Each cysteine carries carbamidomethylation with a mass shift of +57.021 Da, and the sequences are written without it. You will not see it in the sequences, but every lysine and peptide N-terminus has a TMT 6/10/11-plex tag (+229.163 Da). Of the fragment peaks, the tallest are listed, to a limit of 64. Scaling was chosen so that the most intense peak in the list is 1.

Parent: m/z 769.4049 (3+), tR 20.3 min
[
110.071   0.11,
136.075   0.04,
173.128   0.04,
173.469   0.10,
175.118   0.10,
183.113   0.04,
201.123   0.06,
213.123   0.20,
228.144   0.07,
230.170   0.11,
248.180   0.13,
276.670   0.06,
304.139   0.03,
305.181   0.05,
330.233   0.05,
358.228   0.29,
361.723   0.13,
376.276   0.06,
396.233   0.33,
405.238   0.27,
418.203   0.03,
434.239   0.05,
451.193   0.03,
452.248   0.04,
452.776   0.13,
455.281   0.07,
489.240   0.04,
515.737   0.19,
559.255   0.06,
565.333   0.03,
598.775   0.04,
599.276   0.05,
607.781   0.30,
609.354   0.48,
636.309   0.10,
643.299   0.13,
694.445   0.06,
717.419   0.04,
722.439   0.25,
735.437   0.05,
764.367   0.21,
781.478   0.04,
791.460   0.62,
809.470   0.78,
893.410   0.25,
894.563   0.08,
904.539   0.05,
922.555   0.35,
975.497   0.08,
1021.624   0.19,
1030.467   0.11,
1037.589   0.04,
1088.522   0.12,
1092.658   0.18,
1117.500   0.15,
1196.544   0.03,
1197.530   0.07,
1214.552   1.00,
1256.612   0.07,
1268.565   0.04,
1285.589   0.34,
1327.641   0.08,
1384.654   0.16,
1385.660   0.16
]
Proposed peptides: {"GAPPGLSIVAPSHEQFANER": "99%"}
Modifications: only the fixed ones; Molecular formula: C99[13C]4H161N28[15N]O31; Calculated mass: 2305.2018 Da; Error: -3.9 ppm; Matched intensity: 78%; Cleavages seen: 16 of 19; Protein match: Uncharacterized protein (CTHT_0023170, G0S4Q6); Protein positions: 217-236; Organism: Chaetomium thermophilum; Measured neutral mass: 2305.193 Da
Annotation: 110.07 immonium H, 173.13 int LS-CO, 175.12 y1, 183.11 int LS-H2O, 201.12 int LS, 230.17 intact tag, 330.23 a2, 358.23 b2, 418.20 y3, 451.19 int PSHE, 452.25 int PPGLS, 455.28 b3, 489.24 y4, 515.74 y8^2, 559.26 y9^2, 565.33 int PPGLSI, 598.78 y10-H2O^2, 599.28 y10-H2O^2 M+1, 607.78 y10^2, 609.35 b5, 636.31 y5, 643.30 y11^2, 694.45 a6, 722.44 b6, 764.37 y6, 781.48 a7, 791.46 b7-H2O, 809.47 b7, 893.41 y7, 894.56 a8, 904.54 b8-H2O, 922.56 b8, 1021.62 b9, 1030.47 y8, 1092.66 b10, 1117.50 y9, 1196.54 y10-H2O, 1197.53 y10-NH3, 1214.55 y10, 1268.57 y11-NH3, 1285.59 y11, 1384.65 y12, 1385.66 y12 M+1

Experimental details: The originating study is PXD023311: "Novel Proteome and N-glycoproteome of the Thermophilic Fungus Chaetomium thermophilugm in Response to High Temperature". The sample analysed here came from Thermochaetoides thermophila. Enzyme: trypsin. MS2 spectra: HCD, acquired on Q Exactive Plus.